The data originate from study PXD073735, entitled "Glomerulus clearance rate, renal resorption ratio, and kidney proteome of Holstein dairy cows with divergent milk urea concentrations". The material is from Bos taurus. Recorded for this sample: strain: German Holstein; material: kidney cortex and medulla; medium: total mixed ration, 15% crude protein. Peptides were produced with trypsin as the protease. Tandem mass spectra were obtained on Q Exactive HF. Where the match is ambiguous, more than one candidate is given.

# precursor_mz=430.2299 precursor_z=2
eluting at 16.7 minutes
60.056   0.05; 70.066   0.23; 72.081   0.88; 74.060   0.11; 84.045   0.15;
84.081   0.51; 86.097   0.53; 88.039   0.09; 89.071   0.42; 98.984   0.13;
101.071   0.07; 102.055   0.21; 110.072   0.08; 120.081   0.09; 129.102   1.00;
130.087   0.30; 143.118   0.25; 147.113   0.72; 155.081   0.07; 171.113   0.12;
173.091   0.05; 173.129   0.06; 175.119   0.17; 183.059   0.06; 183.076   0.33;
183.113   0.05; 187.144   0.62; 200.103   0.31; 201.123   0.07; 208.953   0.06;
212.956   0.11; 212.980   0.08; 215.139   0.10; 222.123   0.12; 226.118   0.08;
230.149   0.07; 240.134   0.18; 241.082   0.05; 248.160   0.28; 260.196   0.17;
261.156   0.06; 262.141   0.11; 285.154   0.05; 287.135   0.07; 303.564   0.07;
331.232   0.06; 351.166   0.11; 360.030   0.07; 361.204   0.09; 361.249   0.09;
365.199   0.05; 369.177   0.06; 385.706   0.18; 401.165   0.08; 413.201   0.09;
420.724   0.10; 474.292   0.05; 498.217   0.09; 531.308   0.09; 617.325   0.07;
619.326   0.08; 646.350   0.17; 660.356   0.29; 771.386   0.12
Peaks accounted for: imm E-H2O 84.045; imm K-NH3 84.081; imm L/I 86.097; imm Q 101.071; imm E 102.055; y1-H2O 129.102; y1-NH3 130.087; y1 147.113; b2-NH3 183.076; b2 200.103; y2 260.196; y3 331.232; y7-H2O^2 385.706; internal EEAA 401.165; y5 531.308; y6 660.356; y7-NH3 771.386
Peptide: AQEEAALK - confident, 98%
Mods: none
Elemental formula: C36H62N10O14
Calculated monoisotopic mass: 858.4447 Da
Precursor error: +0.6 ppm
Backbone bonds with an ion: 5 of 7
Neutral mass: 858.445 Da
Residues the ladder does not order: A1-Q2, E4-A5